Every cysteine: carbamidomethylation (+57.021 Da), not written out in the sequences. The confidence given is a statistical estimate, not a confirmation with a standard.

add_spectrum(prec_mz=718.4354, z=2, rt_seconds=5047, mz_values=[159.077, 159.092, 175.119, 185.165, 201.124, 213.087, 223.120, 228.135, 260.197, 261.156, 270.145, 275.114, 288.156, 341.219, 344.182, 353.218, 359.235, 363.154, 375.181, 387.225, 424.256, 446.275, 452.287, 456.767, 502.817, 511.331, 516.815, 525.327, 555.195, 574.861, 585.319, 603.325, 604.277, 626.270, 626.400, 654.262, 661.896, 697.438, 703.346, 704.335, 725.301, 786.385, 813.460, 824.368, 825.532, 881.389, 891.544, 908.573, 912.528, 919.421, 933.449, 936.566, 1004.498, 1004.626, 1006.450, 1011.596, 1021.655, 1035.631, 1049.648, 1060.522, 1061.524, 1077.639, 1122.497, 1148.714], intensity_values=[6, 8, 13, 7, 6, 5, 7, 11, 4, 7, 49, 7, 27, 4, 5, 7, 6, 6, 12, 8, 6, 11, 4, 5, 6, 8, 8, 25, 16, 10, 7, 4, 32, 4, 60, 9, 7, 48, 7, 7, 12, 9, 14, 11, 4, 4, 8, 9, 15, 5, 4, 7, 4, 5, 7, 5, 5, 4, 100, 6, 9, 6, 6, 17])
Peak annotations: y1 +R = 175.119; y6 = 626.400; y7 +A = 697.438; y8 +K = 825.532; y10 +E[-18.0106]I = 1049.648; y10++ = 525.327; y11 +V = 1148.714; y11++ = 574.861; b3 +SSL = 288.156; b4 +V = 387.225; b11 = 1077.639; y10-NH3++ = 516.815; b3-H2O = 270.145; int. SL = 201.124; int. E[-18.0106]IK = 353.218; int. E[-18.0106]IKA = 424.256; int. VE[-18.0106]IK = 452.287
Peptide matches: {"SSLVE[-18.0106]IKAPGIIAR": 0.85}
Mods: dehydration on E5
Formula: C65H114N18O18
Calculated monoisotopic mass: 1434.8558 Da
Mass error: +0.3 ppm
Bond coverage: 7 of 13
Measured neutral mass: 1434.856 Da

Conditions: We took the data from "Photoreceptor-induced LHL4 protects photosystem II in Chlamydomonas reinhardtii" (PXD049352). Organism: Chlamydomonas reinhardtii. Protein digestion was performed with trypsin. MS/MS acquired on Orbitrap Exploris 480.